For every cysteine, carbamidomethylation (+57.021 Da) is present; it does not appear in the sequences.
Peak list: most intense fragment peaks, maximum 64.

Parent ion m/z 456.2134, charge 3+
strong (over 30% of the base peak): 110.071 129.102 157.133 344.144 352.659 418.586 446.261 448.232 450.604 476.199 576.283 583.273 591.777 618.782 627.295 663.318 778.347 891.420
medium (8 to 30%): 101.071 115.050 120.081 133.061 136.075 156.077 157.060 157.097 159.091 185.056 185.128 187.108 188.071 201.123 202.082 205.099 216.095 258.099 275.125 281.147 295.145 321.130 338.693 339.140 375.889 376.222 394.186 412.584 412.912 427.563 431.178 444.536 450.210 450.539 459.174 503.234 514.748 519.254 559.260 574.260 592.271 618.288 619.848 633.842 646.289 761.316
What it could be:
#1 SNHHLDSQSRW, near certain, 99%
Molecular formula: C57H83N21O19
Precursor mass error: +0.7 ppm
Intensity explained: 51%
Cleavages seen: 8 of 10
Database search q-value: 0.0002
From protein: Transcription elongation regulator 1 (TCERG1, O14776)
Protein positions: 804-814
Species: Homo sapiens
Measured neutral mass: 1365.618 Da
What each peak is:
mz,ion
101.071,imm Q
110.071,imm H
159.091,imm W
185.056,b2-NH3
202.082,b2
205.099,y1
216.095,int. SQ
275.125,int. HH
295.145,b5 2+
321.130,b3-H2O
339.140,b3
344.144,b6-NH3 2+
352.659,b6 2+
448.232,y3
450.210,p-H2O 3+
450.539,p-NH3 3+
459.174,b4-NH3
476.199,b4
503.234,int. HHLD
514.748,y8 2+
559.260,y4-NH3
576.283,y4
583.273,y9 2+
646.289,y5-NH3
663.318,y5
761.316,y6-NH3
778.347,y6
891.420,y7

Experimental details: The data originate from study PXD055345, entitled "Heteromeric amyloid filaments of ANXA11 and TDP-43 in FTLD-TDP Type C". Derived from Homo sapiens. Sample conditions: material: prefrontal cortex, sarkosyl-insoluble filament extract; clinical group: FTLD-TDP type C; extract: sarkosyl-insoluble, chymotrypsin digest; fraction: 2. Proteins were cut into peptides with chymotrypsin. Fragmentation was carried out by HCD, with Q Exactive Plus as the instrument.